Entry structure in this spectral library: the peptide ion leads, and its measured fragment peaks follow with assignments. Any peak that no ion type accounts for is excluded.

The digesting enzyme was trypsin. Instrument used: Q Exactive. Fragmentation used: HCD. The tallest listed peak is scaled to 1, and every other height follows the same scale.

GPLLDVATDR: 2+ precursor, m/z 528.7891
902.49=0.21(y(8)) 789.41=0.38(y(7)) 676.33=0.56(y(6))
561.30=0.50(y(5)) 462.23=0.16(y(4)) 445.21=0.06(y(4)-17)
391.19=0.06(y(3)) 374.17=0.07(y(3)-17) 268.17=0.36(b(3))
250.16=0.05(b(3)-18) 240.17=0.15(a(3)) 229.12=0.07(internal LD)
217.08=0.05(internal TD) 211.14=0.05(internal PL) 183.15=0.09(internal PL-28)
175.12=0.43(y(1)) 158.09=0.05(y(1)-17) 155.08=1.00(b(2))
127.09=0.60(a(2)) 86.10=0.70(Imm-L/I)
Probability correct: 99%